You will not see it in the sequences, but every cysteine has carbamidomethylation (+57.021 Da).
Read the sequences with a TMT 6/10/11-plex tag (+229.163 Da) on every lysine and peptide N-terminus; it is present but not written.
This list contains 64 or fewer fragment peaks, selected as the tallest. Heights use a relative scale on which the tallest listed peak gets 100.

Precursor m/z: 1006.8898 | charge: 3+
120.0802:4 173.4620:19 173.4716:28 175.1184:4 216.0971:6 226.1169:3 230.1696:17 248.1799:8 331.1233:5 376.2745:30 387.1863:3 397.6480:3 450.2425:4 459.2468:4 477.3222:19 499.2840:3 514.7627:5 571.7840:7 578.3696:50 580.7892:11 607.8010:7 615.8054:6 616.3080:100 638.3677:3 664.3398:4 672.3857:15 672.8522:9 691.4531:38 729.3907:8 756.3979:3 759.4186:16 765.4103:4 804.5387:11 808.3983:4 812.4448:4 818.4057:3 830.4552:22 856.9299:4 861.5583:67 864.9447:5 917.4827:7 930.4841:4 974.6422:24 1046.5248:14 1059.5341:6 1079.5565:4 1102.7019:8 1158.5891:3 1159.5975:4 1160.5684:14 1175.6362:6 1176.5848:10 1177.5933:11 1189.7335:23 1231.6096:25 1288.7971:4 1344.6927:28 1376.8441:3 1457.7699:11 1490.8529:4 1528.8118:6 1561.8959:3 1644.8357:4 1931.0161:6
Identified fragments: 216.10 int SQ, 230.17 cleaved tag, 331.12 int SEN, 376.27 y1, 387.19 int LADS, 477.32 y2, 578.37 y3, 672.39 b6, 691.45 y4, 759.42 b7, 804.54 y5, 812.44 b8-H2O, 830.46 b8, 861.56 y6, 917.48 b9, 974.64 y7, 1046.52 b10, 1102.70 y8, 1160.57 b11, 1189.73 y9, 1231.61 b12, 1288.80 y10, 1344.69 b13, 1457.77 b14, 1490.85 y12, 1528.81 b15, 1561.90 y13
Peptide matches: {"GASGGLSASENALLADSVSQLGLITTK": "high, 99%"}
Chemical formula: C124[13C]8H226N32[15N]2O45; Mass error: -5.8 ppm; Matched intensity: 59%; From protein: Vacuolar protein-sorting-associated protein 36 (CTHT_0036750, G0S7L4); Protein positions: 294-320; Neutral mass: 3017.648 Da

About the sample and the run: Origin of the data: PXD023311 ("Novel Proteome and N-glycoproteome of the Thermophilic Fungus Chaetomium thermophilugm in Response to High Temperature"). Sample species: Thermochaetoides thermophila. The proteins underwent trypsin digestion. Fragmentation by HCD; spectra measured on Q Exactive Plus.